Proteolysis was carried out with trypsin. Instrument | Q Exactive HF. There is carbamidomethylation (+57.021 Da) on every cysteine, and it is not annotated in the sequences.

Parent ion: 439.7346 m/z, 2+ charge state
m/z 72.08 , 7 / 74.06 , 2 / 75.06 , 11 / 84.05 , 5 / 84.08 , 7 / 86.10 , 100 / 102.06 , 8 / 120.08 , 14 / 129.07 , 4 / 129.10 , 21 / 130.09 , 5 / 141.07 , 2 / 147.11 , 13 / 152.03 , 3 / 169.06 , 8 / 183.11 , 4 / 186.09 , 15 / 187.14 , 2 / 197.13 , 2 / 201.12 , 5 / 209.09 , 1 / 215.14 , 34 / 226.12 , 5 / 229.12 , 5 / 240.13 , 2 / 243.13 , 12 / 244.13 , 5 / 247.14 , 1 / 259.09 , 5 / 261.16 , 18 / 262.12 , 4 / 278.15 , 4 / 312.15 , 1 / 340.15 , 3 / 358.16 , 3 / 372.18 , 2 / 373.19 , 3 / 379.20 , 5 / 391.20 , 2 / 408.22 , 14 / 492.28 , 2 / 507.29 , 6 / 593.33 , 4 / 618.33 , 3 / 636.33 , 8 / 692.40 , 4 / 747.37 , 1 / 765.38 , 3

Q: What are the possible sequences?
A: LEEVFNK
ID confidence: firm
Also possible: nothing close

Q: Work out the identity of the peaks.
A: 72.08 = immonium V, 84.05 = immonium E-H2O, 84.08 = immonium K-NH3, 86.10 = immonium L/I, 102.06 = immonium E, 120.08 = immonium F, 129.10 = y1-H2O, 130.09 = y1-NH3, 147.11 = y1, 201.12 = int EV-CO, 215.14 = a2, 229.12 = int EV, 243.13 = b2, 244.13 = y2-NH3, 247.14 = int VF, 259.09 = int EE, 261.16 = y2, 262.12 = int FN, 340.15 = int EEV-H2O, 358.16 = int EEV, 372.18 = b3, 391.20 = y3-NH3, 408.22 = y3, 507.29 = y4, 636.33 = y5, 747.37 = y6-H2O, 765.38 = y6

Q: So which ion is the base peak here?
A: m/z 86.10, ion immonium L/I, the immonium ion of leucine or isoleucine.